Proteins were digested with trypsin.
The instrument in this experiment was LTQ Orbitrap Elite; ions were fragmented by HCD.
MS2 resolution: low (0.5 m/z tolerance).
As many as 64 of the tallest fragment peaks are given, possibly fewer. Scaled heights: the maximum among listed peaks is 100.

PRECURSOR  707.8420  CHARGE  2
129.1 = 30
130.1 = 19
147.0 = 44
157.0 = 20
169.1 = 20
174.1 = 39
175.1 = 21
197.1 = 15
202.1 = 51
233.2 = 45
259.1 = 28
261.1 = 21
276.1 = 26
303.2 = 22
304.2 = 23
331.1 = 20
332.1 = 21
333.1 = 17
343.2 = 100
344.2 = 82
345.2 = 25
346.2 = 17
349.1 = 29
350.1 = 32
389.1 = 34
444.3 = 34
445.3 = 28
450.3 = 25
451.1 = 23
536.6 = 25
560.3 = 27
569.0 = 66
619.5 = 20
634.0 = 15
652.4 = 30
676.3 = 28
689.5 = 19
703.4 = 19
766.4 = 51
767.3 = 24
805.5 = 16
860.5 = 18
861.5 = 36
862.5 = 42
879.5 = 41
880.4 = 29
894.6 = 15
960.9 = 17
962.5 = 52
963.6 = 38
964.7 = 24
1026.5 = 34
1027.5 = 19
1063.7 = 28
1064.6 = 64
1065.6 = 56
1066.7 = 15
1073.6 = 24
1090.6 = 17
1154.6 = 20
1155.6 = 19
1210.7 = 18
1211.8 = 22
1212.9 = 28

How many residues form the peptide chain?
The peptide is 11 residues long.

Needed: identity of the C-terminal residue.
Arginine, symbol R.

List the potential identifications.
IFQM(ox)LNSDFQR (secure, 99%)

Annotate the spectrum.
303.2 -> y2; 450.3 -> y3; 652.4 -> y5; 766.4 -> y6; 879.5 -> y7; 1026.5 -> y8; 1154.6 -> y9; 261.1 -> b2; 233.2 -> a2; 767.3 -> y6 13C; 880.4 -> y7 13C; 1027.5 -> y8 13C

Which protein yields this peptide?
Transcriptional regulator, XRE family (Ccel_3115, B8I080, Ruminiclostridium cellulolyticum), residues 81 to 91.

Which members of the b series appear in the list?
b2.